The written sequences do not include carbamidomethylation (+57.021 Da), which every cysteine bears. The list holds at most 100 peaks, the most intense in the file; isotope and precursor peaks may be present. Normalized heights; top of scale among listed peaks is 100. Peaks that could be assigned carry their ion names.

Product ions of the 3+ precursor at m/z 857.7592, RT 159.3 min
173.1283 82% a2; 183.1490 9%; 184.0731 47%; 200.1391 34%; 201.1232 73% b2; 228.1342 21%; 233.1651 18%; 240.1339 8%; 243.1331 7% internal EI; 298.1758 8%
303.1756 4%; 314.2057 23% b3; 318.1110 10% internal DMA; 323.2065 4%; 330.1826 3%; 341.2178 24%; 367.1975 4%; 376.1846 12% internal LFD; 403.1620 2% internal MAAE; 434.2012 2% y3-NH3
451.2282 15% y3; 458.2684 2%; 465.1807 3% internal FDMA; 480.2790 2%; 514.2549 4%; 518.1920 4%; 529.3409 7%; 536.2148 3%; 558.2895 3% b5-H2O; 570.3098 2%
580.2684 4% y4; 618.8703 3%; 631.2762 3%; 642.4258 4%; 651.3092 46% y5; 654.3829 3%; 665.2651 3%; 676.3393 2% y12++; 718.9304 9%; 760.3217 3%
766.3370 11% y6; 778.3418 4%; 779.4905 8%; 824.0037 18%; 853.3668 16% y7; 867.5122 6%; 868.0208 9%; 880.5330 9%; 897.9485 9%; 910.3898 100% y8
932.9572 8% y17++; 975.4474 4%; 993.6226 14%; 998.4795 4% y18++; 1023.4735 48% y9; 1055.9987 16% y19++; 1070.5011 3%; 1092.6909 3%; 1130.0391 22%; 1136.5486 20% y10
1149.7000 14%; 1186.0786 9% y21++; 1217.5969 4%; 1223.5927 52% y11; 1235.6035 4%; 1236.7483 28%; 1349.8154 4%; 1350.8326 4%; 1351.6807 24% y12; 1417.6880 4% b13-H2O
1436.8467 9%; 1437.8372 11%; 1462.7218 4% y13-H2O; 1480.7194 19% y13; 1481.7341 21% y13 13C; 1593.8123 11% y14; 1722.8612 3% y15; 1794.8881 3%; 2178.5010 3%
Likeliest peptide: SLLFDMAAEIEKSLLGSDAEFER, 0.99
Matched intensity: 61%
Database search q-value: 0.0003
Source protein: Angiotensinogen (ANGT, B5X4A7)
Neutral mass: 2570.256 Da
Residues whose order the peaks leave open: S1-L2, F21-R23

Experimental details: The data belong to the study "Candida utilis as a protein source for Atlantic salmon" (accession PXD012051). The sample was prepared from Salmo salar. The digestion used trypsin. Analysis was carried out on Q Exactive.